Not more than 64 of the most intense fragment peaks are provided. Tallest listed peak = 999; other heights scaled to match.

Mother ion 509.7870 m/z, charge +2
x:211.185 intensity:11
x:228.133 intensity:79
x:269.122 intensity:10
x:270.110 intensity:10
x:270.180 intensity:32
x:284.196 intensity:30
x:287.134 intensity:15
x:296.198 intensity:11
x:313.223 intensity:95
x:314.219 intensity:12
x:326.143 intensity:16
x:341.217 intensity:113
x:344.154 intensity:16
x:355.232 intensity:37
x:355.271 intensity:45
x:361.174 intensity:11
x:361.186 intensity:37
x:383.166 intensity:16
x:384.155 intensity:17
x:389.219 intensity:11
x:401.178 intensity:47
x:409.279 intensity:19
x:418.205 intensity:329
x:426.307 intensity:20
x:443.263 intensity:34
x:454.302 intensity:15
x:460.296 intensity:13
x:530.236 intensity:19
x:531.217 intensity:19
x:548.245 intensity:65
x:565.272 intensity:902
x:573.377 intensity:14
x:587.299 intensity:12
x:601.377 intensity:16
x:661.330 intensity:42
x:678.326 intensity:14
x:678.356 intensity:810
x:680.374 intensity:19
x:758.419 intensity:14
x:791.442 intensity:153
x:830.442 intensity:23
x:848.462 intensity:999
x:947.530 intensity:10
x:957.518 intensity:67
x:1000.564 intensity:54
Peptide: AVGLLFGGER [99%]
Modifications: none | Chemical formula: C46H75N13O13 | Monoisotopic mass: 1017.5607 Da | Backbone bonds with an ion: 7 of 9 | Species: Caulobacter vibrioides | Precursor neutral mass: 1017.559 Da | Order not fixed by the main ion series: G8-R10
Peaks accounted for: 228.13: b3, 270.18: int VGL, 284.20: int GLL, 287.13: y2-NH3, 313.22: a4, 341.22: b4, 344.15: y3-NH3, 361.19: y3, 401.18: y4-NH3, 418.21: y4, 426.31: a5, 454.30: b5, 548.25: y5-NH3, 565.27: y5, 573.38: a6, 601.38: b6, 661.33: y6-NH3, 678.36: y6, 791.44: y7, 830.44: y8-H2O, 848.46: y8, 947.53: y9

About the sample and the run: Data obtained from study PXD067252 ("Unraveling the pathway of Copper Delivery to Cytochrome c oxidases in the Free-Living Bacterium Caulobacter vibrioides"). The sample material stems from Caulobacter vibrioides NA1000. The sample: strain: NA1000; material: whole cells. Proteins were subjected to digestion with trypsin. Instrument for these spectra: timsTOF Pro.